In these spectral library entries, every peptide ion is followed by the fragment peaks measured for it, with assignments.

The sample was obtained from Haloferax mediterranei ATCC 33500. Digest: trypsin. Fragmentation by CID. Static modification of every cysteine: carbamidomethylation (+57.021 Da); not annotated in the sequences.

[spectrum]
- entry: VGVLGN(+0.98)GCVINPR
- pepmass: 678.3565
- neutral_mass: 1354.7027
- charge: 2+
55.054;19%
58.995;14%
72.080;23% = immonium V
84.042;27%
86.097;38% = immonium L/I
140.070;21%
169.099;22%
211.142;28%
228.162;14%
236.066;20%
256.164;100% = b3
272.169;37% = y2
321.147;17%
324.108;14%
343.156;14% = LGN(+0.98)G internal
355.194;17%
377.216;15%
386.212;27% = y3
427.255;20%
445.895;14%
499.300;16% = y4
550.776;57% = y10^2
551.234;24%
558.299;25%
576.451;15%
597.009;33%
598.360;15% = y5
622.323;29%
638.286;14%
656.288;14%
658.025;17%
669.351;27% = precursor-H2O^2
758.388;26% = y6
815.412;28% = y7
816.431;16%
839.405;18% = b9-H2O
930.437;17% = y8
987.458;46% = y9
1100.551;25% = y10
1675.774;13%
Certainty: 99%